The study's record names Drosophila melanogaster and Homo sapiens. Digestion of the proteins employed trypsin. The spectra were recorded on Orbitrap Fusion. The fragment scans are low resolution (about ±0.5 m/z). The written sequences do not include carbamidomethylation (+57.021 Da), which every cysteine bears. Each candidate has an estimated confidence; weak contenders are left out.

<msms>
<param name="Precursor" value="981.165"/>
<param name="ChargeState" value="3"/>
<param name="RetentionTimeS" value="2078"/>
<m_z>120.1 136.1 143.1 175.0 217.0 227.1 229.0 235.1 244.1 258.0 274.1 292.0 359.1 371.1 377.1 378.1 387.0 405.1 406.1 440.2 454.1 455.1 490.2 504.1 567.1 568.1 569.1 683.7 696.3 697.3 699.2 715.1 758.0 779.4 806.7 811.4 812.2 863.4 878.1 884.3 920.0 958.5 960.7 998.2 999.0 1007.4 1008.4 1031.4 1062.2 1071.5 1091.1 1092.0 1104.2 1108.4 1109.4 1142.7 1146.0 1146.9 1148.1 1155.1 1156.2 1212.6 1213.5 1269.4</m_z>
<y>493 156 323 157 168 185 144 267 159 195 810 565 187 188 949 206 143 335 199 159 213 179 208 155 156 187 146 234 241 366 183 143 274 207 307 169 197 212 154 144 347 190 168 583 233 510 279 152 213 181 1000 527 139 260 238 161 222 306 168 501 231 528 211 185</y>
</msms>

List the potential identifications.
FSGILDQGEGVLIVFEETPVDKTYER
Conf.: near certain, 99%

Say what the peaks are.
  120.1 immonium F
  136.1 immonium Y
  175.0 y1
  217.0 b2-H2O
  235.1 b2
  274.1 b3-H2O
  292.0 b3
  405.1 b4
  490.2 a5
  568.1 y4
  683.7 y11^2+
  696.3 y5
  715.1 b14^2+
  779.4 b15-H2O^2+
  806.7 y13^2+
  811.4 y6
  863.4 y14^2+
  884.3 y23^3+
  920.0 y15^2+
  998.2 y17^2+
  1007.4 y8
  1008.4 y8 isotope
  1091.1 y19^2+
  1108.4 y9
  1155.1 y20^2+
  1212.6 y21^2+
  1269.4 y22^2+